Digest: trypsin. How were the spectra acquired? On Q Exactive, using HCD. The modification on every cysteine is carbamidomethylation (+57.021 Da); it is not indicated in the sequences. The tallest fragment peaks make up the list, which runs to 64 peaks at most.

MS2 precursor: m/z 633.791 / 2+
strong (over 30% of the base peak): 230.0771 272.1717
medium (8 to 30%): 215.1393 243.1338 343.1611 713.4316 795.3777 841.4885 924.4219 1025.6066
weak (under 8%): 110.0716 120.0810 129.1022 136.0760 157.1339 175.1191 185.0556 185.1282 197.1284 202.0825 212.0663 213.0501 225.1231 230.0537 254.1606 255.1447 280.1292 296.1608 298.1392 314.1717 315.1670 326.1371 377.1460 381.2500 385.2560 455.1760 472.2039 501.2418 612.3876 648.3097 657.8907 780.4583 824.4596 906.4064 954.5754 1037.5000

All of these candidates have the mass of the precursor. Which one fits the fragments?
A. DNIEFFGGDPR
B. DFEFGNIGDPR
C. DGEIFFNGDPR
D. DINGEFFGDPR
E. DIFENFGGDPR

A

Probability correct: 99%
Ions assigned:
- 175.1191: y1+
- 272.1717: y2+
- 501.2418: y5+
- 648.3097: y6+
- 795.3777: y7+
- 924.4219: y8+
- 1037.5000: y9+
- 230.0771: b2+
- 343.1611: b3+
- 472.2039: b4+
- 254.1606: y2-H2O+
- 255.1447: y2-NH3+
- 906.4064: y8-H2O+
- 212.0663: b2-H2O+
- 213.0501: b2-NH3+
- 326.1371: b3-NH3+
- 455.1760: b4-NH3+
- 202.0825: a2+
- 315.1670: a3+
- 377.1460: int(FGGD)
- 120.0810: imm F
Likely also present: EIAIQTNLLPR [z=2] - b2+ 243.1338, b3+ 314.1717, y3+ 385.2560, y6+ 713.4316, y7+ 841.4885, y8+ 954.5754, y9+ 1025.6066